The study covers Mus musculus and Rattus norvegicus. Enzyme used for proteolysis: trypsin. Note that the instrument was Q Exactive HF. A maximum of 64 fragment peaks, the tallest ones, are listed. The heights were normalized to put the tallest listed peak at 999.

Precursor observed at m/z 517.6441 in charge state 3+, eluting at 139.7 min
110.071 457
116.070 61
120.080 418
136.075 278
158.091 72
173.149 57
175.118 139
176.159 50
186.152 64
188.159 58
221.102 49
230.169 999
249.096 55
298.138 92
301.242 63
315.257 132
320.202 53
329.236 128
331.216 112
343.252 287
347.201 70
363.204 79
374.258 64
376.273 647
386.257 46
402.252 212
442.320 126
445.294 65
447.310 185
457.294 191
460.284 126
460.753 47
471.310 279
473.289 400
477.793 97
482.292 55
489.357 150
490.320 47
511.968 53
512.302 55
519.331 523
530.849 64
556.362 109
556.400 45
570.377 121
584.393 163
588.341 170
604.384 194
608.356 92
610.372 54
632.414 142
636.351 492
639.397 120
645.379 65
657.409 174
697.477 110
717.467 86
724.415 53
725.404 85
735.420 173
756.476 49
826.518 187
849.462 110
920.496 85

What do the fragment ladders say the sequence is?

Precursor m/z 517.6441, charge 3+, neutral mass 1549.910 Da.

Reading the y ions from the C-terminus, with water plus a proton (19.018) as the start:
y1 175.118: +156.100 = R
y3 347.201: +172.083 = maybe A + T; order not shown
y4 460.284: +113.083 = L/I
y5 588.341: +128.057 = Q
y6 725.404: +137.063 = H
Subtract the last y ion from the whole peptide (MH+): 825.51 = unidentified residues

From a start of one proton (1.007), the b ions read from the N-terminal end:
b1 343.252: +342.245 = L/I with the terminal +229.16
b2 471.310: +128.058 = Q
b3 584.393: +113.083 = L/I
b4 697.477: +113.084 = L/I
b5 826.518: +129.041 = E

So far the sequence reads [TMT6plex]-LQLLEHQL<172.083>R, with masses in place of the unread parts. I and L are not distinguished.

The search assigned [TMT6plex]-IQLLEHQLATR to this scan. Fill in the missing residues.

Gap 172.083 -> AT (172.085)
Peptide mass: 1549.914 Da (calculated).

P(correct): 99%
Peak annotations:
110.071	imm(H)
158.091	y1-NH3
175.118	y1
230.169	intact tag
315.257	a1
343.252	b1
347.201	y3
363.204	y6 2+
460.284	y4
471.310	b2
473.289	b6-H2O 2+
482.292	b6 2+
511.968	prec-NH3 3+
512.302	prec-NH3 3+ isotope
556.400	a3
584.393	b3
588.341	y5
697.477	b4
725.404	y6
826.518	b5
Another precursor seems to contribute: [TMT6plex]-VIQSVANYAK[TMT6plex] [z=3] - y1 376.273, b2 442.320, y2 447.310, b3 570.377, y3 610.372, b4 657.409, y4 724.415, b5 756.476